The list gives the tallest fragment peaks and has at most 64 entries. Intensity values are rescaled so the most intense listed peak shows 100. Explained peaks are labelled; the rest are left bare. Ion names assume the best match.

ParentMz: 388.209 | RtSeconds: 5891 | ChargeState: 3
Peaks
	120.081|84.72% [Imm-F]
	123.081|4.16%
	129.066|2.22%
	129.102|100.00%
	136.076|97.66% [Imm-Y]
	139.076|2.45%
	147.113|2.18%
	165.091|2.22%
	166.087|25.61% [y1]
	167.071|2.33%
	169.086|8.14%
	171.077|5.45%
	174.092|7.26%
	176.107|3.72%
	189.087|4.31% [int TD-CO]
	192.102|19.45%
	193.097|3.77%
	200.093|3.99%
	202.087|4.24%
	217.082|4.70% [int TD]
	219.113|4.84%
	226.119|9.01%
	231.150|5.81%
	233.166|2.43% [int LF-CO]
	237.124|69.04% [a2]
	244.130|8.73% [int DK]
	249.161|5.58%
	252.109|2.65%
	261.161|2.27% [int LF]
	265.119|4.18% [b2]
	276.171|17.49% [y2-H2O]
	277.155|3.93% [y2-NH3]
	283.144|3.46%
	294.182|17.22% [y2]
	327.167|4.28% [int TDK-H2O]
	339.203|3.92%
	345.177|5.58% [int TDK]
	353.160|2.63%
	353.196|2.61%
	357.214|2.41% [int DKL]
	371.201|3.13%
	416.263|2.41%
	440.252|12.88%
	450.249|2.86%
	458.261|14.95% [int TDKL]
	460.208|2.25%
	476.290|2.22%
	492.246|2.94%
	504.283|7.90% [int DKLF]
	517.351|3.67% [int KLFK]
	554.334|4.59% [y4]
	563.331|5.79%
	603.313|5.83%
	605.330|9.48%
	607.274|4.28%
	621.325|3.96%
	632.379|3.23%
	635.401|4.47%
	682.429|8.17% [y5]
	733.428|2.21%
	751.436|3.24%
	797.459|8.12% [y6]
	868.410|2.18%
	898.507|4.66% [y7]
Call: TYTDKLFKF (confident)
PTMs: none
Formula: C57H83N11O15
Share of listed intensity explained: 59%
Backbone bonds with an ion: 6 of 8
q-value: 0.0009
Protein's organism: Homo sapiens

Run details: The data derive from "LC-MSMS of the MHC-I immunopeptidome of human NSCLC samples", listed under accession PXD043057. Organism of origin: Homo sapiens. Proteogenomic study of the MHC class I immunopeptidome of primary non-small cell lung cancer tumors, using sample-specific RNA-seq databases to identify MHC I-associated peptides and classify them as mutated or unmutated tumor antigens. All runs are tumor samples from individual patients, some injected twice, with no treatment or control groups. The peptides were not produced by a protease digestion step. Measurements were performed with orbitrap as the instrument.